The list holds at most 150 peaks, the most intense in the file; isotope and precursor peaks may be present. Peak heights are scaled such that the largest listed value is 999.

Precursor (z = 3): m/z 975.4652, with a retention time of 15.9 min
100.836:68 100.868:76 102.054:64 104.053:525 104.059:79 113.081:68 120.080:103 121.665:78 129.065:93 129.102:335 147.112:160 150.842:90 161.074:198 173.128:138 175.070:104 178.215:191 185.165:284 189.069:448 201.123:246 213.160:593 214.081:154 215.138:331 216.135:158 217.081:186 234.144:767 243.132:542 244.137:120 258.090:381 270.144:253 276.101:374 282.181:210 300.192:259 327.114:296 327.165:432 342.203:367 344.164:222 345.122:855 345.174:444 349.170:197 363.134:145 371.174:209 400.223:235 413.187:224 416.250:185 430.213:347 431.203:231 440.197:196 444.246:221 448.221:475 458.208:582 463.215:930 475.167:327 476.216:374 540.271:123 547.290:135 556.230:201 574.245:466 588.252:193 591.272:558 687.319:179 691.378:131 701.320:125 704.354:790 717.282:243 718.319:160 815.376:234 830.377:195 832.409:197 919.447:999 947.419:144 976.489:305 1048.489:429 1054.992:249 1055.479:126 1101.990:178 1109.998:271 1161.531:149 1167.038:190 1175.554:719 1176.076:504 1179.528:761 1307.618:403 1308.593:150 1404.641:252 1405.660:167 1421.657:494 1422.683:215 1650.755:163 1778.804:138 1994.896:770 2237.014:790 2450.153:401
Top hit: MGSSLVIEISEEEVNKMESQLQNDSK
Confidence in the match: almost certain
Modifications: none
Elemental formula: C120H202N32O48S2
Calculated monoisotopic mass: 2923.3791 Da
Mass error: -1.8 ppm
Share of listed intensity explained: 72%
Backbone bonds with an ion: 21 of 25
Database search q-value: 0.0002
Precursor neutral mass: 2923.374 Da
Annotated peaks: y1 (147.112); y2 (234.144); y3 (349.170); y4 (463.215); y5 (591.272); y6 (704.354); y7 (832.409); y8 (919.447); y9 (1048.489); y10 (1179.528); y11 (1307.618); y12 (1421.657); y15 (1778.804); y17 (1994.896); y19 (2237.014); y20²⁺ (1175.554); b2 (189.069); b3 (276.101); b4 (363.134); b5 (476.216); b13 (1404.641); y1-H2O (129.102); y2-H2O (216.135); y5-NH3 (574.245); y6-NH3 (687.319); y6-NH3²⁺ (344.164); y7-NH3 (815.376); y10-H2O (1161.531); y19-H2O²⁺ (1109.998); y20-NH3²⁺ (1167.038); b3-H2O (258.090); b4-H2O (345.122); b5-H2O (458.208); a2 (161.074); a5 (448.221); int SL-CO (173.128); int SS (175.070); int LV-CO (185.165); int SL (201.123); int LV (213.160); int IE-CO (215.138); int SE (217.081); int IE (243.132); int SLV-H2O (282.181); int SLV (300.192); int VIE (342.203); int GSSL (345.174); int SEEE (475.167); immonium E (102.054); immonium M (104.053); int IE M+1 (244.137)

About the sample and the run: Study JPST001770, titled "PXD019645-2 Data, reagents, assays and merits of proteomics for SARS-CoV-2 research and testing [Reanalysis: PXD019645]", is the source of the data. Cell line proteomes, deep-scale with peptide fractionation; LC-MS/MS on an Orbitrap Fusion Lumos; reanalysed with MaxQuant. Protease used: trypsin. Instrument = Orbitrap Fusion Lumos.